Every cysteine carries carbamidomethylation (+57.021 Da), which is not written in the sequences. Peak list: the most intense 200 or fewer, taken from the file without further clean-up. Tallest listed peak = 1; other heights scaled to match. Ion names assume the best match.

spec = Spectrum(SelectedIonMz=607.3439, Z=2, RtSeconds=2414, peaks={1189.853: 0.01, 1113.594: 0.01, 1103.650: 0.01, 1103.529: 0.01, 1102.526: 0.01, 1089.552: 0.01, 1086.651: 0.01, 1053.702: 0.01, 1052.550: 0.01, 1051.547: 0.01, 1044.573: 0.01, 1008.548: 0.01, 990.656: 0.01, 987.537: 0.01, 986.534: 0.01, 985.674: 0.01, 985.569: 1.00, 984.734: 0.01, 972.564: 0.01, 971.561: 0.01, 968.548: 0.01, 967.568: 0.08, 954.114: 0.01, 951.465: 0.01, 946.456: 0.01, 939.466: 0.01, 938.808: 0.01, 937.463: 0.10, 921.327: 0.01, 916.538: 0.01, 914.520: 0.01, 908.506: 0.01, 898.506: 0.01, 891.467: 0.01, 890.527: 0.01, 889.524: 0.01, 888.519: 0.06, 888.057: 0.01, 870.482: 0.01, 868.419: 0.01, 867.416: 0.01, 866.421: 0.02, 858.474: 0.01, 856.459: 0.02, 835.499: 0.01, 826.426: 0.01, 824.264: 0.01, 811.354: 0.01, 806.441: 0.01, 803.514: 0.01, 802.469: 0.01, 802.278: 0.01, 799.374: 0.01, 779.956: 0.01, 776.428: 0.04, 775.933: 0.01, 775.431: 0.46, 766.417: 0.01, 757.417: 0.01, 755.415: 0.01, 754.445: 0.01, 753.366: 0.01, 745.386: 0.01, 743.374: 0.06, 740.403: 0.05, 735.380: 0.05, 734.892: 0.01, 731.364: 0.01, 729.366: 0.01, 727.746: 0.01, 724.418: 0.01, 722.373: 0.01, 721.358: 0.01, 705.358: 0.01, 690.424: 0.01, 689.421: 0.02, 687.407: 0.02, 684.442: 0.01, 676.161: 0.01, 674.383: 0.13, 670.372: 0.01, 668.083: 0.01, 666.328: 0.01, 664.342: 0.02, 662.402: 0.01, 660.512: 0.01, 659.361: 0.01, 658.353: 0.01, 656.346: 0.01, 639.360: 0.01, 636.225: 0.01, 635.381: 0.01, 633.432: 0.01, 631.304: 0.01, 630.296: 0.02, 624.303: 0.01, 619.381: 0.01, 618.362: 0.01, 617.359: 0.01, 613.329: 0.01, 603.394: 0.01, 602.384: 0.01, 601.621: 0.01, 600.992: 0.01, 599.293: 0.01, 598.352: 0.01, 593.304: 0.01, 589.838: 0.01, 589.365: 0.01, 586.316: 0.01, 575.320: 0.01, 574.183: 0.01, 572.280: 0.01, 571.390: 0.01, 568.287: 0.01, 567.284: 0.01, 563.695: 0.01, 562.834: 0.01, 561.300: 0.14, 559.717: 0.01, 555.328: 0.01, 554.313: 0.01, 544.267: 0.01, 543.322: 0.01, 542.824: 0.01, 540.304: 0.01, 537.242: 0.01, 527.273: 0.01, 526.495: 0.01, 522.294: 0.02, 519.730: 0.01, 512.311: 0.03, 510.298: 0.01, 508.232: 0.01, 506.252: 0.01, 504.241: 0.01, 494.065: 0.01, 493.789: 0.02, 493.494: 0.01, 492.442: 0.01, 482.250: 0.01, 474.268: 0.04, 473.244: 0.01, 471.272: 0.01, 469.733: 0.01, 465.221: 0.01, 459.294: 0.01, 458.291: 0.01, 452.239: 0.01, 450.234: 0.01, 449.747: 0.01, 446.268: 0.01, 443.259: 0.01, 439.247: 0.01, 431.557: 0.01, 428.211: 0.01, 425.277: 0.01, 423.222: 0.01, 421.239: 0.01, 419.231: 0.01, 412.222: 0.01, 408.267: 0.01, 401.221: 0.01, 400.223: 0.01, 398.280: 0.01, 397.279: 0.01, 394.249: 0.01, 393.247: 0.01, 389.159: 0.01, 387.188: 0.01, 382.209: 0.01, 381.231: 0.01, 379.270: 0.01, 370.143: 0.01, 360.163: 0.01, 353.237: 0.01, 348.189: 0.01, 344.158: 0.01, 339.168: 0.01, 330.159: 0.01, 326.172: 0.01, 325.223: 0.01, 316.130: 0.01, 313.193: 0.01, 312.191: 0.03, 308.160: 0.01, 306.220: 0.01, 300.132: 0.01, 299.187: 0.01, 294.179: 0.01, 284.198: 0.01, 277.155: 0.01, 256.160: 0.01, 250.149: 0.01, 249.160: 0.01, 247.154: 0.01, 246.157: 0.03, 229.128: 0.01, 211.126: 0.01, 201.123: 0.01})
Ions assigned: 246.157 y2; 474.268 y4; 561.300 y5; 674.383 y6; 775.431 y7; 888.519 y8; 985.569 y9; 542.824 y10++; 326.172 b3; 540.304 b5; 229.128 y2-NH3; 344.158 y3-NH3; 757.417 y7-H2O; 967.568 y9-H2O; 308.160 b3-H2O; 522.294 b5-H2O; 635.381 b6-H2O; 835.499 b8-H2O; 201.123 a2; 512.311 a5; 294.179 int(PIT-H2O); 312.191 int(PIT); 387.188 int(SLDA); 425.277 int(PITL); 313.193 int(PIT) iso1; 776.428 y7 iso1; 889.524 y8 iso1; 890.527 y8 iso2
Best hit: EVPITLSLDAR (firm)
Modifications: none | Molecular formula: C53H92N14O18 | Calculated monoisotopic mass: 1212.6714 Da | Precursor error: +1.5 ppm | Intensity explained: 66% | Cleavages seen: 8 of 10 | Observed mass: 1212.673 Da | Residues whose order the peaks leave open: L8-D9, A10-R11

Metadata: The sample under study is from Flavobacterium johnsoniae. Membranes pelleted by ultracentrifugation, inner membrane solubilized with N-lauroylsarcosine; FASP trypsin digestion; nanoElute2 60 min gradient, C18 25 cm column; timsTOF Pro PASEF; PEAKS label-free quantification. Cleavage enzyme: trypsin. The experiment used timsTOF Pro as its mass spectrometer.